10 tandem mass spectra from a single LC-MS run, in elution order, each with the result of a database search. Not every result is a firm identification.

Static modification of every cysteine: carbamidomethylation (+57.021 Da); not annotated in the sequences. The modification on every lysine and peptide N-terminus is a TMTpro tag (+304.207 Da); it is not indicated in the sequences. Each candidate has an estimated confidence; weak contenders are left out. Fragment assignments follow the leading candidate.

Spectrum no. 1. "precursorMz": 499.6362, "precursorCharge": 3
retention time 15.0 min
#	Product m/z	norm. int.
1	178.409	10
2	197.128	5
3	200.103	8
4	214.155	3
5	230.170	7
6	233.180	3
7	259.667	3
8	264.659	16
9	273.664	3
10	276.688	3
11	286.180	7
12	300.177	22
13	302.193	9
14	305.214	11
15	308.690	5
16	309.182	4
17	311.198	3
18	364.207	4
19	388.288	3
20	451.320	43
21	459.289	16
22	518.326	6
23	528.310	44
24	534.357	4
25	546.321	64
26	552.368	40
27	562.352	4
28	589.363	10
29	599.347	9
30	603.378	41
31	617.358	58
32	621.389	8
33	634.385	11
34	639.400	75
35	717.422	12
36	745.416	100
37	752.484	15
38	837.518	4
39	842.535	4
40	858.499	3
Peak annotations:
- y1 +K, 451.320
- y2 +T, 552.368
- y2^2, 276.688
- y3 +S, 639.400
- y4 +I, 752.484
- b2 +PG, 459.289
- b3 +S, 546.321
- b4 +A, 617.358
- b5 +Q, 745.416
- b6 +I, 858.499
- y2-H2O, 534.357
- y3-H2O, 621.389
- y3-H2O^2, 311.198
- b3-H2O, 528.310
- b4-H2O, 599.347
- a3, 518.326
- a4, 589.363
- a5, 717.422
- internal AQ, 200.103
- intact tag, 305.214
Possible peptides:
1. PGSAQISTK: firm, 99%

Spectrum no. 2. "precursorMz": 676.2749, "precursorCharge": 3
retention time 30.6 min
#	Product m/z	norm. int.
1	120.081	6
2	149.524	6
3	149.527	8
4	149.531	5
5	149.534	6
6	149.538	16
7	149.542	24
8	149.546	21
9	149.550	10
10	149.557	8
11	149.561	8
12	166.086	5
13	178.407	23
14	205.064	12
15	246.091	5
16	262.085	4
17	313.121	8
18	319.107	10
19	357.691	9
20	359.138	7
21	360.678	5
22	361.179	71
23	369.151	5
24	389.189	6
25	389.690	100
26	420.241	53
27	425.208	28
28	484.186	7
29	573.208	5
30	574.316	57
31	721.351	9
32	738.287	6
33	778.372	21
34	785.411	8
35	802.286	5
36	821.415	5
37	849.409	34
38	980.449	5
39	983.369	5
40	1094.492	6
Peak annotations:
- y1 +F, 166.086
- y9, 802.286
- b1 +D, 420.241
- b3 +PG, 574.316
- b4 +M[+15.9949], 721.351
- b5 +G, 778.372
- b6 +A, 849.409
- b7 +M, 980.449
- b9 +GG, 1094.492
- b6-CH4SO, 785.411
- a6, 821.415
- internal MGG, 246.091
- internal GM[+15.9949]G, 262.085
- internal PGM[+15.9949]G, 359.138
- imm F, 120.081
Possible peptides:
1. DPGM[+15.9949]GAMGGMGGGMGGGM[+31.9898]F: tentative, 40%
2. DPGM[+15.9949]GAMGGMGGGM[+31.9898]GGGMF: tentative, 40%
3. DPGM[+15.9949]GAMGGM[+31.9898]GGGMGGGMF: speculative, 5%
4. something unlisted: speculative, 15%

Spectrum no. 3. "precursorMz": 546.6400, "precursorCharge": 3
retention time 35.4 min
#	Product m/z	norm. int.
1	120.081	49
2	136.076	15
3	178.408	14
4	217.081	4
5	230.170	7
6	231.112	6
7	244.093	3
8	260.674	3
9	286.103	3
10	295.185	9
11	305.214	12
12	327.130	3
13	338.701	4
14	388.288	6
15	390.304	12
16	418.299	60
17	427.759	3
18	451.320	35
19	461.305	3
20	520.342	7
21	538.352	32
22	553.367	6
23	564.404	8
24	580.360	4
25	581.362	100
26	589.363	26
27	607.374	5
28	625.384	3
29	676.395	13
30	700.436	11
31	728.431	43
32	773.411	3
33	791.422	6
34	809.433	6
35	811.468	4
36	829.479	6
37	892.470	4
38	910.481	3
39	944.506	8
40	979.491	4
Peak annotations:
- y1 +K, 451.320
- y2 +S, 538.352
- y3 +S, 625.384
- y5 +DS[-18.0106], 809.433
- y6 +T, 910.481
- b1 +I, 418.299
- b2 +Y, 581.362
- b3 +F, 728.431
- b4 +T, 829.479
- b5 +D, 944.506
- y2-H2O, 520.342
- y2-H2O^2, 260.674
- y3-H2O, 607.374
- y4-H2O, 676.395
- y4-H2O^2, 338.701
- y5-H2O, 791.422
- y6-H2O, 892.470
- b4-H2O, 811.468
- a1, 390.304
- a2, 553.367
- a3, 700.436
- internal TD, 217.081
- internal S[-18.0106]SS, 244.093
- internal TDS[-18.0106], 286.103
- imm F, 120.081
- imm Y, 136.076
- intact tag, 305.214
Possible peptides:
1. IYFTDS[-18.0106]SSK: tentative, 45%
2. IYFTDSS[-18.0106]SK: tentative, 40%
3. IYFTDSSS[-18.0106]K: speculative, 5%

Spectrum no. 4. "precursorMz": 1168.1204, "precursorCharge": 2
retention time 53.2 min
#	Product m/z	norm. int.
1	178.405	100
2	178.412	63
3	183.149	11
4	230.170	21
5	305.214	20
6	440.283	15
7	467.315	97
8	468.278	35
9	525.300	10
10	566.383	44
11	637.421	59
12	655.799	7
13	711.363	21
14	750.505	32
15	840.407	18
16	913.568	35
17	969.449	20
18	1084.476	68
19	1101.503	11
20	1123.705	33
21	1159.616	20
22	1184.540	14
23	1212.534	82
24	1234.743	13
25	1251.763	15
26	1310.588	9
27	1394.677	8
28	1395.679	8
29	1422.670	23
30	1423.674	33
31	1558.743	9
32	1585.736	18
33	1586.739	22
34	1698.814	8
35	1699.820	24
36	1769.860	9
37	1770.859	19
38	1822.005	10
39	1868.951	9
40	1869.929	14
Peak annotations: -
Possible peptides: no confident match

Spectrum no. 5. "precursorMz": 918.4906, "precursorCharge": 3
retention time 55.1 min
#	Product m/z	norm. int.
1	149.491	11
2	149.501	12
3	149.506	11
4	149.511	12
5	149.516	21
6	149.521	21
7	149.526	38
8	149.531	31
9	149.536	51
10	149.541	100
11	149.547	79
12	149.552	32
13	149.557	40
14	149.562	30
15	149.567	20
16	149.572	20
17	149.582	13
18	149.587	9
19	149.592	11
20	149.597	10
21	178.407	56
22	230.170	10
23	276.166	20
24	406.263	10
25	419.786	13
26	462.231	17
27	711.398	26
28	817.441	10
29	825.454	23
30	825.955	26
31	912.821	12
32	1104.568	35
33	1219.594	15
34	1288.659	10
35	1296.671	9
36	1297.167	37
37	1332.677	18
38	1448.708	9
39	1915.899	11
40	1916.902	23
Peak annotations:
- y2 +TR, 276.166
- y4 +GE, 462.231
- y7 +LLE, 817.441
- y9 +WT, 1104.568
- y10 +D, 1219.594
- y11 +I, 1332.677
- y16, 1915.899
- b1 +T, 406.263
- b2^2 +K, 419.786
- b7^2, 711.398
- b9^2 +ID, 825.454
- prec-NH3^3, 912.821
- b9^2+i, 825.955
- y16+i, 1916.902
Possible peptides:
1. TKPENQDIDWTLLEGETR: good, 90%

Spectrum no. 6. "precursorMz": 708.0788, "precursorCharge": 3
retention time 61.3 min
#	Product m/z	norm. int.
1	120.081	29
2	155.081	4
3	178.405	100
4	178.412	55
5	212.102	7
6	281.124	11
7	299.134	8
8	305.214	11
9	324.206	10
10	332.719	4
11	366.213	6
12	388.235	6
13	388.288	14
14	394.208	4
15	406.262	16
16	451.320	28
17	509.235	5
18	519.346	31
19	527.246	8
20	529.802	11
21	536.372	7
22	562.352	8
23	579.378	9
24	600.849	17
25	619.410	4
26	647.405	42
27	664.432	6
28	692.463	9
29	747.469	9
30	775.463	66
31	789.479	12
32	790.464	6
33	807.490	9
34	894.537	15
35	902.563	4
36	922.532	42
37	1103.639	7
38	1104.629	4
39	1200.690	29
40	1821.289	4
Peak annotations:
- y1 +K, 451.320
- y2 +Q, 579.378
- y3 +L, 692.463
- y4 +D[-18.0106], 789.479
- y5 +I, 902.563
- y8 +GGS, 1103.639
- y9 +P, 1200.690
- y9^2, 600.849
- b1 +T, 406.262
- b2 +L, 519.346
- b3 +Q, 647.405
- b4 +Q, 775.463
- b5 +F, 922.532
- y2-NH3, 562.352
- a3, 619.410
- a4, 747.469
- a5, 894.537
- internal PG, 155.081
- internal PGG, 212.102
- internal PGGS, 299.134
- internal PGGSID[-18.0106], 509.235
- imm F, 120.081
- intact tag, 305.214
Possible peptides:
1. TLQQFPGGSID[-18.0106]LQK: tentative, 55%
2. TLQQFPGGS[-18.0106]IDLQK: speculative, 20%
3. something unlisted: speculative, 25%

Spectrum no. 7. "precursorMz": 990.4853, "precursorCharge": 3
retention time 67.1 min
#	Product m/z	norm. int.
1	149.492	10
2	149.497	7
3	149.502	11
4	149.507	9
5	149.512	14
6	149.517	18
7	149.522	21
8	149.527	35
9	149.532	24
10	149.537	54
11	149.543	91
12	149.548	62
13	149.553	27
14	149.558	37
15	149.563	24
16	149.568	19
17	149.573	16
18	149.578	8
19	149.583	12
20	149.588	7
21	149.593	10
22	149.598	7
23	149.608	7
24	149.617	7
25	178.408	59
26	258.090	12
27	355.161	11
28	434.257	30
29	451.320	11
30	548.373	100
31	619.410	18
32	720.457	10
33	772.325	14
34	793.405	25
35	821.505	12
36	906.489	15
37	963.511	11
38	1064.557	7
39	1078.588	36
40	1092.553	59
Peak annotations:
- y1 +K, 451.320
- y2 +P, 548.373
- y3 +A, 619.410
- y4 +T, 720.457
- y5 +T, 821.505
- y7 +PC, 1078.588
- b1 +E, 434.257
- b4 +PFD, 793.405
- b5 +L, 906.489
- b6 +G, 963.511
- b7 +E, 1092.553
- a7, 1064.557
- internal PEQ, 355.161
Possible peptides:
1. EPFDLGEPEQSN[-17.0265]GGFPCTTAPK: tentative, 50%
2. EPFDLGEPEQ[-17.0265]SNGGFPCTTAPK: speculative, 20%
3. something unlisted: speculative, 30%

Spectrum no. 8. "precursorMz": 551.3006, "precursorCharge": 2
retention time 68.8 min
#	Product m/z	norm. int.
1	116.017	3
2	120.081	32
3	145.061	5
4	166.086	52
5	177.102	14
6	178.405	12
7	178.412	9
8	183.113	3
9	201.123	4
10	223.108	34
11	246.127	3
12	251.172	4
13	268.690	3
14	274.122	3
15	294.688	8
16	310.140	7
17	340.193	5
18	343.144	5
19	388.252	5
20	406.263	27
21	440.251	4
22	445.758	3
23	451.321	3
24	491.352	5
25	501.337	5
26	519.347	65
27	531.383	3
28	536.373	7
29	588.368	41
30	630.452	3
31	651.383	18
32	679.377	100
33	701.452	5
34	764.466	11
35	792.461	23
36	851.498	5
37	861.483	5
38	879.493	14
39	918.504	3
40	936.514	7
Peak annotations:
- y1 +F, 166.086
- y2 +G, 223.108
- y3 +S, 310.140
- b1 +T, 406.263
- b2 +L, 519.347
- b3 +C, 679.377
- b4 +L, 792.461
- b5 +S, 879.493
- b6 +G, 936.514
- b2-H2O, 501.337
- b5-H2O, 861.483
- b6-H2O, 918.504
- a2, 491.352
- a3, 651.383
- a4, 764.466
- a5, 851.498
- internal SG, 145.061
- internal LS-H2O, 183.113
- internal LS, 201.123
- internal LC-CO, 246.127
- internal LC, 274.122
- imm F, 120.081
Possible peptides:
1. TLCLSGF: firm, 99%

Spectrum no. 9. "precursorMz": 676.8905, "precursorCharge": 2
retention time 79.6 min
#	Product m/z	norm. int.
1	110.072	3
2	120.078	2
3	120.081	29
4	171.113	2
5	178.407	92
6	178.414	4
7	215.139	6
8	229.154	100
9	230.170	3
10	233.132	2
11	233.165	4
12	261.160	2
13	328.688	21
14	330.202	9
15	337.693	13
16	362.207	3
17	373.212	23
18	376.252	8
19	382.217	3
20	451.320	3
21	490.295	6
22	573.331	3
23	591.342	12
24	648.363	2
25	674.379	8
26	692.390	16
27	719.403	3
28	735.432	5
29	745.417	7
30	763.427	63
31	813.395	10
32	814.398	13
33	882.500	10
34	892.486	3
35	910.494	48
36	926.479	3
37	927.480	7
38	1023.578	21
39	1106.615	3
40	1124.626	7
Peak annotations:
- y2 +PL, 229.154
- y3 +T, 330.202
- b1 +A, 376.252
- b2 +N, 490.295
- b3 +T, 591.342
- b4 +T, 692.390
- b5 +A, 763.427
- b6 +F, 910.494
- b7 +L, 1023.578
- b8 +T, 1124.626
- b3-H2O, 573.331
- b4-H2O, 674.379
- b5-H2O, 745.417
- b6-H2O, 892.486
- b8-H2O, 1106.615
- a5, 735.432
- a6, 882.500
- internal LT, 215.139
- internal FL-CO, 233.165
- internal FL, 261.160
- internal FLT, 362.207
- imm F, 120.081
Possible peptides:
1. ANTTAFLTPL: firm, 99%

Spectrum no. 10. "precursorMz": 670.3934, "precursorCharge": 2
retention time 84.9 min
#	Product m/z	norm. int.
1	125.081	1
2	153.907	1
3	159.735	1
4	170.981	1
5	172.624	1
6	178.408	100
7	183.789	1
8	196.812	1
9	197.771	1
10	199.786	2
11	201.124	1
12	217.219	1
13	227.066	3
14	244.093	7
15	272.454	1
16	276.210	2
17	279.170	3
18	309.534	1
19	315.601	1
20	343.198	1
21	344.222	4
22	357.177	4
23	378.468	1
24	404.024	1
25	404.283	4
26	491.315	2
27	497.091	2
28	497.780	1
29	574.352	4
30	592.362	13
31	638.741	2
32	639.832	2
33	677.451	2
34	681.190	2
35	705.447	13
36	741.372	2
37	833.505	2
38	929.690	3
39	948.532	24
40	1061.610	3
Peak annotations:
- y2 +LF, 279.170
- b1 +V, 404.283
- b2 +S, 491.315
- b3 +T, 592.362
- b4 +L, 705.447
- b5 +Q, 833.505
- b6 +D, 948.532
- b7 +L, 1061.610
- b3-H2O, 574.352
- a4, 677.451
- internal TLQ, 343.198
- internal LQD, 357.177
Possible peptides:
1. VSTLQDLLF: firm, 99%

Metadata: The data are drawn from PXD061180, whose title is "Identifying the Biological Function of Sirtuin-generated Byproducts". The sample under study is from Homo sapiens. Sample details: strain: HCT116; material: cell lysate; extract: soluble fraction after 48-58 °C heat gradient; multiplexed treatments: water control, O-acetyl-ADP-ribose, ADP-ribose, nicotinamide, NAD, AMP (1 mM each). Protease: trypsin. For these measurements the instrument was Orbitrap Fusion Lumos and fragmentation was done by HCD.